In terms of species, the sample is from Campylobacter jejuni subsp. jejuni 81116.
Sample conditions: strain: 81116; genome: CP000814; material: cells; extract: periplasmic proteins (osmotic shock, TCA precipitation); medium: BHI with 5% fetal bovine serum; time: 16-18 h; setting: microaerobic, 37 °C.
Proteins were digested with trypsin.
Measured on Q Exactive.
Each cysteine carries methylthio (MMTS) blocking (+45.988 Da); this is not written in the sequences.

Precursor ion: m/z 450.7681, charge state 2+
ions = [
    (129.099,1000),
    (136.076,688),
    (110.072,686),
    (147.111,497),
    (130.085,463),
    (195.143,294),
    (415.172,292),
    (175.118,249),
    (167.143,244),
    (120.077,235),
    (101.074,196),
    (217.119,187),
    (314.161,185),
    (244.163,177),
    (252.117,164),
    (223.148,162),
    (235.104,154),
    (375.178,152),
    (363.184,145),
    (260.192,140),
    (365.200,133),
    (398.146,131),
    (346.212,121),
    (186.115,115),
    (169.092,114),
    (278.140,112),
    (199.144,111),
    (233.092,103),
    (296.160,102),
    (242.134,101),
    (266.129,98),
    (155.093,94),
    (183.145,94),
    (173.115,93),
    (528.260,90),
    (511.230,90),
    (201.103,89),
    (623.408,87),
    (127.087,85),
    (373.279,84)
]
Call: YNHILLK, 0.65
Neutral mass: 899.522 Da
Ion assignments:
147.111: y1
373.279: y3
415.172: b3
528.260: b4
130.085: y1-NH3
398.146: b3-NH3
511.230: b4-NH3
110.072: immonium H
136.076: immonium Y